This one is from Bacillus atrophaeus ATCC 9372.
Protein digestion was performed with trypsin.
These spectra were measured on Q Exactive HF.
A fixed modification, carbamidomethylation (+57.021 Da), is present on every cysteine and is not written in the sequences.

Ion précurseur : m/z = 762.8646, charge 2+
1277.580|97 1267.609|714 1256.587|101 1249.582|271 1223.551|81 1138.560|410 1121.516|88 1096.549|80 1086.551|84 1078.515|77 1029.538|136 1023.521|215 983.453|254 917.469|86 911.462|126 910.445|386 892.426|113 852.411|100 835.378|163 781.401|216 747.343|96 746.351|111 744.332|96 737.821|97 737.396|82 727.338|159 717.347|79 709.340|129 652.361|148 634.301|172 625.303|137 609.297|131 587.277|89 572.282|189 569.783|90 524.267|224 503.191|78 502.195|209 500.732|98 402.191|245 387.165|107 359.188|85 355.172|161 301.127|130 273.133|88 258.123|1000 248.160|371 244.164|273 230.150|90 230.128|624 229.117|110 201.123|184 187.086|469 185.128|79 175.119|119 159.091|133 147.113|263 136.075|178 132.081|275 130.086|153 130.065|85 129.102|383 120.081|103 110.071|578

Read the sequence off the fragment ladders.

The precursor, m/z 762.8646 with charge state 2+, has neutral mass 1523.715 Da.

The y series is read from the C-terminus and starts from water plus a proton (19.018):
y1 147.113: +128.095 = K
y2 248.160: +101.047 = T
y4 524.267: +276.107 = a gap that could be E + F
y5 652.361: +128.094 = K
y6 781.401: +129.040 = E
y7 910.445: +129.044 = E
y8 1023.521: +113.076 = L/I
y9 1138.560: +115.039 = D
y10 1267.609: +129.049 = E
Interval from the last y ion to the full peptide (MH+): 257.11 = a gap that could be A + W, or E + Q

b series, N-terminal residue first, counted from a proton (1.007):
b2 258.123: +257.116 = a gap that could be A + W, or E + Q
b3 387.165: +129.042 = E
b4 502.195: +115.030 = D
b6 744.332: +242.137 = a gap that could be E + L/I, or K + N
b 1277.580: +533.248 = an unassigned stretch
Interval from the last b ion to the full peptide (MH+ less H2O): 229.13 = a gap that could be K + T

So far the sequence reads <gap 257.116>EDLEEK<gap 276.107>TK, with masses in place of the unread parts. Mass does not tell L from I, so L stands for either.

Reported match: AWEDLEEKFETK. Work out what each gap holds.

AW accounts for the 257.116 gap (calc. 257.116).
FE accounts for the 276.107 gap (calc. 276.111).
Whole peptide: calculated 1523.714 Da, measured 1523.715.

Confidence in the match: near certain
Peak identities:
m/z 120.081: immonium F
m/z 129.102: y1-H2O
m/z 130.086: y1-NH3
m/z 147.113: y1
m/z 159.091: immonium W
m/z 201.123: internal DL-CO
m/z 229.117: internal DL
m/z 230.128: a2
m/z 230.150: y2-H2O
m/z 248.160: y2
m/z 258.123: b2
m/z 359.188: y3-H2O
m/z 387.165: b3
m/z 502.195: b4
m/z 524.267: y4
m/z 569.783: y9(2+)
m/z 625.303: y10-H2O(2+)
m/z 634.301: y10(2+)
m/z 652.361: y5
m/z 727.338: y11(2+)
m/z 744.332: b6
m/z 781.401: y6
m/z 892.426: y7-H2O
m/z 910.445: y7
m/z 983.453: b8-H2O
m/z 1023.521: y8
m/z 1121.516: y9-NH3
m/z 1138.560: y9
m/z 1249.582: y10-H2O
m/z 1267.609: y10
m/z 1277.580: b10